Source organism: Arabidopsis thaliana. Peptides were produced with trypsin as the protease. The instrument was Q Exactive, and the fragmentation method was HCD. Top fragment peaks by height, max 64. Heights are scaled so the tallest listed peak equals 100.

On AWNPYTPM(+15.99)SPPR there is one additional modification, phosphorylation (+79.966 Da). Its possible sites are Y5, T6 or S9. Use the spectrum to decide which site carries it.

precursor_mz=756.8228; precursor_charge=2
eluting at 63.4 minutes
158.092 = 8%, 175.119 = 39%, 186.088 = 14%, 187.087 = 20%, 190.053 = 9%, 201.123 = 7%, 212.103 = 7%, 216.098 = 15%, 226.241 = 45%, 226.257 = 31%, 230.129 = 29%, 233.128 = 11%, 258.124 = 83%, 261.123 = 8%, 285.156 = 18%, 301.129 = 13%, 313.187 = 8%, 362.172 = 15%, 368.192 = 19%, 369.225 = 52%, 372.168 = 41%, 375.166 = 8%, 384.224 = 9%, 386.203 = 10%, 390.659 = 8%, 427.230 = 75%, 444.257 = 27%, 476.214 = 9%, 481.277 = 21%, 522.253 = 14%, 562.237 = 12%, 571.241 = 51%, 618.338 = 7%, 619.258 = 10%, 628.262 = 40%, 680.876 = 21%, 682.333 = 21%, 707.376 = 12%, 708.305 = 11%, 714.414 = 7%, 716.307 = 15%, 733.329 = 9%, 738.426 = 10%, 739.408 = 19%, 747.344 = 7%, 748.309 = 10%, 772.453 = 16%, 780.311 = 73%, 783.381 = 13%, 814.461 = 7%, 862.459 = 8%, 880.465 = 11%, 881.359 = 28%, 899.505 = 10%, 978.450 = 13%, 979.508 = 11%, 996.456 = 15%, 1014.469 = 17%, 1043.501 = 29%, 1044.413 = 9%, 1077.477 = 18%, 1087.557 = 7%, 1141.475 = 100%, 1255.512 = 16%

The answer is S9, corresponding to AWNPYTPM(+15.99)S(+79.97)PPR. Judged by y(6)++ at 390.659, b(6) at 733.329 and y(6) at 780.311, the fit is to S9 and not to T6. S9, not Y5, is consistent with b(6) at 733.329, y(6) at 780.311 and y(7) at 881.359.

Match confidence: secure
Fragment assignments: 1141.475 [y(9)] | 258.124 [b(2)] | 780.311 [y(6)] | 369.225 [y(3)] | 571.241 [y(9)++] | 372.168 [b(3)] | 628.262 [y(10)++] | 175.119 [y(1)] | 230.129 [a(2)] | 1043.501 [y(9)-H3PO4] | 881.359 [y(7)] | 682.333 [y(6)-H3PO4] | 1077.477 [y(9)-CH4SO] | 1255.512 [y(10)] | 362.172 [internal PYT] | 716.307 [b(6)-NH3] | 522.253 [y(9)-H3PO4++] | 301.129 [internal WN] | 783.381 [y(7)-H3PO4] | 562.237 [y(9)-H2O++] | 233.128 [internal PY-CO] | 748.309 [parent-NH3++] | 619.258 [y(10)-H2O++] | 1044.413 [y(8)] | 476.214 [internal NPYT] | 733.329 [b(6)] | 390.659 [y(6)++] | 158.092 [y(1)-NH3] | 375.166 [internal NPY] | 261.123 [internal PY] | 212.103 [internal NP]